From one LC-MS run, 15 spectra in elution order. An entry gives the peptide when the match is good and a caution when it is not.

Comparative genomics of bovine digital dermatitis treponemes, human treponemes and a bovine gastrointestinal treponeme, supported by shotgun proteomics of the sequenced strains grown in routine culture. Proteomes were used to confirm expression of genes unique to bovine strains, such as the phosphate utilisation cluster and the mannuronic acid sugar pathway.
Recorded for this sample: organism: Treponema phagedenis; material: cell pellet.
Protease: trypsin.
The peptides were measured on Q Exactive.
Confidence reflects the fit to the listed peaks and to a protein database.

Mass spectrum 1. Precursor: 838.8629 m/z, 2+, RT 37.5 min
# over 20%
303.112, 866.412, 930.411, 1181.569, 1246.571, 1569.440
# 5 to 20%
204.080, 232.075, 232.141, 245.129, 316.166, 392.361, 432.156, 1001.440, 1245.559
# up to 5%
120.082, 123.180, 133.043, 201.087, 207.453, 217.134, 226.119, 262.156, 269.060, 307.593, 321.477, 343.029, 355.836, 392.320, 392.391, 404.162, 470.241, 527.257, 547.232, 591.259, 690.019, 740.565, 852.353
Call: C[+57.0215]AAEPFAPGANPM[+15.9949]N[+0.9840]GR
P(correct): 90%
From protein: Formate acetyltransferase (pflB, A0AAE6IX37) | Residues: 615-630 | Precursor neutral mass: 1675.711 Da | Order not shown by the fragments: C1-A2, P5-F6, P8-N11, P12-N14, G15-R16
Interpreted peaks:
- 120.08: F immonium
- 133.04: a1+
- 204.08: a2+
- 226.12: internal APG
- 232.08: b2+
- 232.14: y2+
- 303.11: b3+
- 316.17: internal PFA
- 404.16: a4+
- 432.16: b4+
- 470.24: internal PFAPG
- 527.26: y5-CH4SO+
- 591.26: y5+
- 866.41: y9-CH4SO+
- 930.41: y9+
- 1001.44: y10+
- 1181.57: y12-CH4SO+
- 1245.56: y12+

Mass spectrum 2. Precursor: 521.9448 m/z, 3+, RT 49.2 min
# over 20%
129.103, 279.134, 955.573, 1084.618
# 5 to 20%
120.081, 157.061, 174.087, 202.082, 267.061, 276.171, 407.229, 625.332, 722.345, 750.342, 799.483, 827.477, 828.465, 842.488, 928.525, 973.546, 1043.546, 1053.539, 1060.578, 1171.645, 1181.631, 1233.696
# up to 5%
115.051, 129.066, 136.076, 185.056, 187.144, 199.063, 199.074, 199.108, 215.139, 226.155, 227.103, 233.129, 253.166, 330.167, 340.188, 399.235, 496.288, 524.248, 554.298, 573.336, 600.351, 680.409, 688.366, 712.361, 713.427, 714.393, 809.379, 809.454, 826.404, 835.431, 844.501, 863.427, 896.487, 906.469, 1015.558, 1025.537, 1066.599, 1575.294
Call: NSELRPELAFKPY
P(correct): 99%
Precursor neutral mass: 1562.813 Da | Order not shown by the fragments: N1-S2, L4-E7, P12-Y13
Interpreted peaks:
- 120.08: F immonium
- 136.08: Y immonium
- 174.09: a2+
- 185.06: b2-NH3+
- 202.08: b2+
- 279.13: y2+
- 330.17: internal SEL
- 340.19: internal PEL
- 399.24: internal ELR
- 407.23: y3+
- 496.29: internal ELRP
- 554.30: y4+
- 625.33: y5+
- 809.38: b7-NH3+
- 826.40: b7+
- 1233.70: y10+

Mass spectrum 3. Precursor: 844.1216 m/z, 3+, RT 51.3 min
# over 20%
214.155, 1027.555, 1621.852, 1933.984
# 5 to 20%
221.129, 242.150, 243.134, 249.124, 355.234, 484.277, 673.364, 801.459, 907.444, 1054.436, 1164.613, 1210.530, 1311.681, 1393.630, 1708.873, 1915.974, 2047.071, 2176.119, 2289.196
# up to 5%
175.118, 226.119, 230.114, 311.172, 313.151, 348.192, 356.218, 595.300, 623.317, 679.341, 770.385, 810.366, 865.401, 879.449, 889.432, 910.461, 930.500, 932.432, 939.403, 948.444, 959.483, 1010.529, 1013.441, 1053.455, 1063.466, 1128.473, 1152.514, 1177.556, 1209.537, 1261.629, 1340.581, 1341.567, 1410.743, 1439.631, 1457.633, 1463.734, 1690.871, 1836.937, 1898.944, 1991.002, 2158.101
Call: [+57.0215]-AILELPQSPNVFHPEKPSAVGSR
P(correct): 70%
Precursor neutral mass: 2529.343 Da
Interpreted peaks:
- 175.12: y1+
- 214.16: a2+
- 226.12: internal PQ
- 242.15: b2+
- 243.13: internal LE
- 311.17: internal PNV
- 313.15: internal PQS
- 355.23: b3+
- 356.22: internal ILE
- 484.28: b4+
- 595.30: internal PNVFH
- 623.32: internal PQSPNV
- 673.36: y7+
- 801.46: y8+
- 910.46: y17-NH3++
- 930.50: y9+
- 1010.53: y10-NH3+
- 1027.56: y10+
- 1164.61: y11+
- 1311.68: y12+
- 1410.74: y13+
- 1621.85: y15+
- 1690.87: y16-H2O+
- 1708.87: y16+
- 1836.94: y17+
- 1915.97: y18-H2O+
- 1933.98: y18+
- 2047.07: y19+
- 2158.10: y20-H2O+
- 2176.12: y20+
- 2289.20: y21+

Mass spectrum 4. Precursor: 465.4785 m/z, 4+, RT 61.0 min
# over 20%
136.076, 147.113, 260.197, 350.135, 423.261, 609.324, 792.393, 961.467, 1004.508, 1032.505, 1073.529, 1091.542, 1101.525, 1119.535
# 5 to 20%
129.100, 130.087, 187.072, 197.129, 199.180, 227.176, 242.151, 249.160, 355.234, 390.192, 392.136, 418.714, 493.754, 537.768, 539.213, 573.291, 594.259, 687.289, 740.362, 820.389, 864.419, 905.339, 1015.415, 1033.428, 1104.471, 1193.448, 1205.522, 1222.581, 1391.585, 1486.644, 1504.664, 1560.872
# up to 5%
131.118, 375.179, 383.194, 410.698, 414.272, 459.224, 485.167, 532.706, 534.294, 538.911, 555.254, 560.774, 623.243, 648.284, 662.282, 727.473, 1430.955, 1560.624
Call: no confident match
Precursor neutral mass: 1857.885 Da

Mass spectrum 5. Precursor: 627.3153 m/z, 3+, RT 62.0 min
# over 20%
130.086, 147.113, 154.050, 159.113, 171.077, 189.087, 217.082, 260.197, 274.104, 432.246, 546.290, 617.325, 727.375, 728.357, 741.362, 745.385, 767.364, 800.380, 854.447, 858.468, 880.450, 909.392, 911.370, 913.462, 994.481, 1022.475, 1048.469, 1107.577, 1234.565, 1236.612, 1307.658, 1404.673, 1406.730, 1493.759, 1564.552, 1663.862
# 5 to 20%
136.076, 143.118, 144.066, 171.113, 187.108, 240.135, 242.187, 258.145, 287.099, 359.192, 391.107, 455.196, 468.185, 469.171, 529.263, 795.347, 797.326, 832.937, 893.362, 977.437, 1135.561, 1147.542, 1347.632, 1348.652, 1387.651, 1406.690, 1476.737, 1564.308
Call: SEGLSVAENILQANGDIK + a sodium ion in place of a proton (+21.982 Da) (site open)
P(correct): 90%
Precursor neutral mass: 1878.924 Da
Interpreted peaks:
- 130.09: y1-NH3+
- 143.12: internal GL-CO
- 147.11: y1+
- 159.11: internal SV-CO
- 171.11: internal GL
- 187.11: internal SV
- 189.09: a2+
- 217.08: b2+
- 240.14: internal GLS-H2O
- 242.19: y2-H2O+
- 258.15: internal GLS
- 260.20: y2+
- 274.10: b3+
- 287.10: internal NGD
- 432.25: y4+
- 529.26: y5-NH3+
- 546.29: y5+
- 617.33: y6+
- 727.38: y7-H2O+
- 728.36: y7-NH3+
- 745.39: y7+
- 795.35: b8+
- 858.47: y8+
- 909.39: b9+
- 994.48: a10+
- 1022.48: b10+
- 1135.56: b11+
- 1236.61: y11+
- 1307.66: y12+
- 1406.73: y13+
- 1476.74: y14-NH3+
- 1493.76: y14+
- 1663.86: y16+

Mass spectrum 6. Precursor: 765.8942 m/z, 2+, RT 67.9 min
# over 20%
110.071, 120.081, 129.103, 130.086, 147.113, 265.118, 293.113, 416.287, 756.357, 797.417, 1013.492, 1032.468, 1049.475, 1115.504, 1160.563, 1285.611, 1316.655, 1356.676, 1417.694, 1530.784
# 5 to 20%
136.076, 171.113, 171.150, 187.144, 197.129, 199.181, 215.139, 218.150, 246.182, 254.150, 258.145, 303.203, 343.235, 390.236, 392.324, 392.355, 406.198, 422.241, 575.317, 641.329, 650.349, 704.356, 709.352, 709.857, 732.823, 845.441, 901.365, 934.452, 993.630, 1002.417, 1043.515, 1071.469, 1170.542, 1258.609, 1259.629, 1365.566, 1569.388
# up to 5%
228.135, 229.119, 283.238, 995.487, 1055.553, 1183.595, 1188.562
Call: ITGVFTDFPDIGVK + a sodium ion in place of a proton (+21.982 Da) (site open)
P(correct): 90%
From protein: glycerophosphodiester phosphodiesterase (glpQ, A0AAE6IW36) | Residues: 336-349 | Precursor neutral mass: 1529.774 Da
Interpreted peaks:
- 120.08: F immonium
- 129.10: y1-H2O+
- 130.09: y1-NH3+
- 147.11: y1+
- 171.11: internal IG
- 187.14: a2+
- 197.13: b2-H2O+
- 215.14: b2+
- 246.18: y2+
- 254.15: b3-H2O+
- 258.15: internal TGV
- 303.20: y3+
- 416.29: y4+
- 650.35: y6+
- 709.35: y13++
- 797.42: y7+
- 995.49: y9-H2O+
- 1013.49: y9+
- 1115.50: b10+
- 1160.56: y10+
- 1259.63: y11+
- 1285.61: b12+
- 1316.66: y12+
- 1417.69: y13+
- 1530.78: prec+

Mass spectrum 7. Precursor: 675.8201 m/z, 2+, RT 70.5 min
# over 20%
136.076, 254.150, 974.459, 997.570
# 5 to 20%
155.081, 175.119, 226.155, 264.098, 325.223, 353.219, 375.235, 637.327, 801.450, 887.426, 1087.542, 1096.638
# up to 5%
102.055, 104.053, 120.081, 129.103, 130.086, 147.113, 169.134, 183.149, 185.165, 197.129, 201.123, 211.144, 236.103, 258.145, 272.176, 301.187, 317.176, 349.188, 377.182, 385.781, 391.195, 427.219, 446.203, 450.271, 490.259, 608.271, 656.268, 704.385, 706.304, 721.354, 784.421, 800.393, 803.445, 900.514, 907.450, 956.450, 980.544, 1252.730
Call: [+43.0058]-GYISSYFVTDR
P(correct): 85%
Precursor neutral mass: 1349.626 Da | Order not shown by the fragments: G1-Y2, T9-D10
Interpreted peaks:
- 120.08: F immonium
- 136.08: Y immonium
- 175.12: y1+
- 236.10: a2+
- 264.10: b2+
- 349.19: a3+
- 377.18: b3+
- 391.20: y3+
- 446.20: b4-H2O+
- 490.26: y4+
- 637.33: y5+
- 800.39: y6+
- 887.43: y7+
- 956.45: y8-H2O+
- 974.46: y8+
- 1087.54: y9+

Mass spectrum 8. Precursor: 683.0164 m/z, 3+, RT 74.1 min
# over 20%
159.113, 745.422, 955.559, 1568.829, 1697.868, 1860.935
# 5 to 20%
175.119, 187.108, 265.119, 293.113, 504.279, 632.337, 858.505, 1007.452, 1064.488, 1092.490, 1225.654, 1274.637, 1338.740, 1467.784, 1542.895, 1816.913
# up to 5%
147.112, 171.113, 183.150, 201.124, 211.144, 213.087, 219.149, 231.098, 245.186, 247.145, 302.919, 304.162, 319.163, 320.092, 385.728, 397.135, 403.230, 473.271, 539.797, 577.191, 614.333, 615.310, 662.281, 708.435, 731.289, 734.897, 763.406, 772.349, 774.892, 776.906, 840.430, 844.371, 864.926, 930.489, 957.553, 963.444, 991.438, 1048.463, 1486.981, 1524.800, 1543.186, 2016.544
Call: SVYETEIFTPLIQTVER, carrying a sodium ion in place of a proton (+21.982 Da) at an undetermined site
P(correct): 90%
From protein: Alanine--tRNA ligase (alaS, A0A0B7GYM9) | Residues: 248-264 | Precursor neutral mass: 2046.027 Da
Interpreted peaks:
- 159.11: a2+
- 175.12: y1+
- 183.15: internal PL-CO
- 187.11: b2+
- 201.12: internal TV
- 211.14: internal PL
- 213.09: internal ET-H2O
- 231.10: internal ET
- 265.12: internal YE-CO
- 293.11: internal YE
- 304.16: y2+
- 403.23: y3+
- 504.28: y4+
- 615.31: y5-NH3+
- 632.34: y5+
- 731.29: b6+
- 745.42: y6+
- 840.43: y14-H2O++
- 844.37: b7+
- 858.51: y7+
- 955.56: y8+
- 963.44: a8+
- 991.44: b8+
- 1064.49: a9+
- 1092.49: b9+
- 1467.78: y12+
- 1568.83: y13+
- 1697.87: y14+
- 1860.94: y15+

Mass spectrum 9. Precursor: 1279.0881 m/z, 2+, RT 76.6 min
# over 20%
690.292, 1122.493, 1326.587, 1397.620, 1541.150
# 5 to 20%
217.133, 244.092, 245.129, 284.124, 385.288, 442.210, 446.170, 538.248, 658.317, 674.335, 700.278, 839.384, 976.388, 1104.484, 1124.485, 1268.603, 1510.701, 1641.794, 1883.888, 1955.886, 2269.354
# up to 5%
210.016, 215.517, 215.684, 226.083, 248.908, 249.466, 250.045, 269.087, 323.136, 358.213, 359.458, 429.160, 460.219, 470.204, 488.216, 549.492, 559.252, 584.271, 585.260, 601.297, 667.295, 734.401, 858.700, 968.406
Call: ENPFLGC[+57.0215]DIIAGFPGETAEDFEK via the M+1 peak
P(correct): 99%
From protein: Threonylcarbamoyladenosine tRNA methylthiotransferase MtaB (mtaB, A0A0B7GZC5) | Residues: 315-337 | Precursor neutral mass: 2556.162 Da (M+1 peak) | Order not shown by the fragments: E1-N2, P3-F4, C7-I9, G12-F13, P14-G15, T17-A18, D20-K23
Interpreted peaks:
- 217.13: internal PF-CO
- 226.08: b2-H2O+
- 244.09: b2+
- 245.13: internal PF
- 284.12: internal PGE
- 323.14: b3-H2O+
- 358.21: internal PFL
- 446.17: internal LGC[+57.0215]D
- 460.22: a4+
- 470.20: b4-H2O+
- 488.22: b4+
- 538.25: y4+
- 584.27: b5-NH3+
- 601.30: b5+
- 658.32: b6+
- 667.30: y5+
- 690.29: internal PFLGC[+57.0215]D
- 839.38: y7+
- 968.41: y8+
- 1104.48: y10-H2O+
- 1122.49: y10+
- 1326.59: y12+
- 1397.62: y13+
- 1510.70: y14+
- 1955.89: y18+

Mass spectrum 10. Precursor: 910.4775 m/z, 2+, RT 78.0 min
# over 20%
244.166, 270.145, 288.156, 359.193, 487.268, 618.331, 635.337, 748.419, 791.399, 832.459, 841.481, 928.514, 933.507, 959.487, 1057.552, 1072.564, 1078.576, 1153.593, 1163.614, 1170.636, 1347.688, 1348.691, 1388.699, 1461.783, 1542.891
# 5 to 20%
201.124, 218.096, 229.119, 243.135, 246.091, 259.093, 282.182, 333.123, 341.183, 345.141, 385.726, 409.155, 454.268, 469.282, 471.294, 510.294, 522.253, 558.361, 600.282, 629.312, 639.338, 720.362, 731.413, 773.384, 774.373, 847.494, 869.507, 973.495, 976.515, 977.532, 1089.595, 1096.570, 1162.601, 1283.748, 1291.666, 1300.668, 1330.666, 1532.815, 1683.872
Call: SSLAIGQ[+0.9840]WEVILNSSSK
P(correct): 60%
Precursor neutral mass: 1818.940 Da
Interpreted peaks:
- 270.15: b3-H2O+
- 288.16: b3+
- 341.18: b4-H2O+
- 359.19: b4+
- 454.27: b5-H2O+
- 522.25: y5+
- 635.34: y6+
- 748.42: y7+
- 847.49: y8+
- 959.49: y9-NH3+
- 976.52: y9+
- 1162.60: y10+
- 1291.67: y11+
- 1330.67: y12-H2O+
- 1348.69: y12+
- 1461.78: y13+
- 1532.82: y14+

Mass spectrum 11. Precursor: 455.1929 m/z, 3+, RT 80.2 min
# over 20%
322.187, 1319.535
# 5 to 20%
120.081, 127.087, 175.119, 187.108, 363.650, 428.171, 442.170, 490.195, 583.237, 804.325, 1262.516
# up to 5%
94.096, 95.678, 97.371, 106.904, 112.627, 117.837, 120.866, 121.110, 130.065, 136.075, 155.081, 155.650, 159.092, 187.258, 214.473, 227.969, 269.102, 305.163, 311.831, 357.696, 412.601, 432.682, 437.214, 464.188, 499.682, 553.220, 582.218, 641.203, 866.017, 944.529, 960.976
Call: TPWDFLEDFR plus a calcium ion in place of two protons (+37.947 Da), site not determined
P(correct): 90%
Precursor neutral mass: 1362.557 Da
Interpreted peaks:
- 120.08: F immonium
- 159.09: W immonium
- 175.12: y1+
- 305.16: y2-NH3+
- 322.19: y2+
- 432.68: y6++
- 437.21: y3+
- 490.20: y7++
- 583.24: y8++
- 1262.52: y9+

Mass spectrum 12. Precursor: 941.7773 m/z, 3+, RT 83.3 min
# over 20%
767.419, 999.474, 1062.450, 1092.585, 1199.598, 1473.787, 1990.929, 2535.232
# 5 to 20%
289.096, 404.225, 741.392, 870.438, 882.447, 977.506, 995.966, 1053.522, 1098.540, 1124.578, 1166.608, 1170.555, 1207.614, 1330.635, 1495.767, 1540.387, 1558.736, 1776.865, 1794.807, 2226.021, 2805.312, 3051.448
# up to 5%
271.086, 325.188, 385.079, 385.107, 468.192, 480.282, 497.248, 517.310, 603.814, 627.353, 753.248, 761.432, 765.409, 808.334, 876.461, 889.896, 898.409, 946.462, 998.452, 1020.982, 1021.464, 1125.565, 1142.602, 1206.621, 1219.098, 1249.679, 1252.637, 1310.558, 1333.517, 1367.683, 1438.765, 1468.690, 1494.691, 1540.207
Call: QC[+57.0215]PVIADNWEDPQGVPIDAFLFGGR + a sodium ion in place of a proton (+21.982 Da) (site open)
P(correct): 40%
Precursor neutral mass: 2822.310 Da
Interpreted peaks:
- 271.09: b2-H2O+
- 289.10: b2+
- 468.19: b4-NH3+
- 767.42: y7+
- 882.45: y8+
- 898.41: b8+
- 1092.59: y10+
- 1333.52: b11-NH3+
- 1473.79: y14+
- 2226.02: y20+
- 2535.23: y23+

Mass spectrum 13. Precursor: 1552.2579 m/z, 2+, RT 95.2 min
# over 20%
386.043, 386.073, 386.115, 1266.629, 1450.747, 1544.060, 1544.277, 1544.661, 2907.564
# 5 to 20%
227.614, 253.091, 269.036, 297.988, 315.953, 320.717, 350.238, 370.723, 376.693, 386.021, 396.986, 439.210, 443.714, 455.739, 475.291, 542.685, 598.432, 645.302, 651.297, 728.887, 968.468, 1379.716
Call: TALDSEDYALAGEAMLALANLNDTYSQIK via the M+2 peak
P(correct): 60%
Precursor neutral mass: 3102.501 Da (M+2 peak)
Interpreted peaks:
- 475.29: y4+
- 968.47: y8+
- 1266.63: y11+
- 1379.72: y12+
- 1450.75: y13+

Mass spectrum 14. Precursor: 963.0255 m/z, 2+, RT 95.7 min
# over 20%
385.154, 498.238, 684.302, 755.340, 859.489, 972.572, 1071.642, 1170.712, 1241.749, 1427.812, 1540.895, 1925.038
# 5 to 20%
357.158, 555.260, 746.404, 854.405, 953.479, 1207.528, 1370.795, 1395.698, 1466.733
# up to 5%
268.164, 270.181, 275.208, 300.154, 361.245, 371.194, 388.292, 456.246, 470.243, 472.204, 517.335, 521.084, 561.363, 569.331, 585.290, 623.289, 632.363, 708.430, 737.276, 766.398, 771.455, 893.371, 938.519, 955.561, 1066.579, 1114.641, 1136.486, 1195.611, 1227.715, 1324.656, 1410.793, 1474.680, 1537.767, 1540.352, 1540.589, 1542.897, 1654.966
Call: C[+39.9949]GALLGEAVVILNDELKK
P(correct): 70%
Precursor neutral mass: 1924.036 Da
Interpreted peaks:
- 270.18: internal AVV
- 275.21: y2+
- 300.15: internal LGE
- 357.16: a4+
- 371.19: internal LGEA
- 385.15: b4+
- 388.29: y3+
- 456.25: internal ILND
- 470.24: a5+
- 472.20: internal LNDE
- 498.24: b5+
- 517.34: y4+
- 555.26: b6+
- 632.36: y5+
- 684.30: b7+
- 746.40: y6+
- 755.34: b8+
- 854.41: b9+
- 859.49: y7+
- 953.48: b10+
- 972.57: y8+
- 1071.64: y9+
- 1170.71: y10+
- 1241.75: y11+
- 1370.80: y12+
- 1410.79: y13-NH3+
- 1427.81: y13+
- 1537.77: b15+
- 1540.90: y14+
- 1925.04: prec+

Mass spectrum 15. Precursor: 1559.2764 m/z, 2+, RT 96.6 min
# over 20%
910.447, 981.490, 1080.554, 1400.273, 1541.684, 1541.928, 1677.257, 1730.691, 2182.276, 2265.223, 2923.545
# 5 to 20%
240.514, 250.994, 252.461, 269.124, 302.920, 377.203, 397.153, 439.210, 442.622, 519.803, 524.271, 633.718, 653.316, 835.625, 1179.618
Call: AVSDNFFTENQAASQLLTVVAGSLEFTEK via the M+1 peak
P(correct): 80%
Precursor neutral mass: 3116.538 Da (M+1 peak)
Interpreted peaks:
- 377.20: y3+
- 524.27: y4+
- 653.32: y5+
- 910.45: y8+
- 981.49: y9+
- 1080.55: y10+
- 1179.62: y11+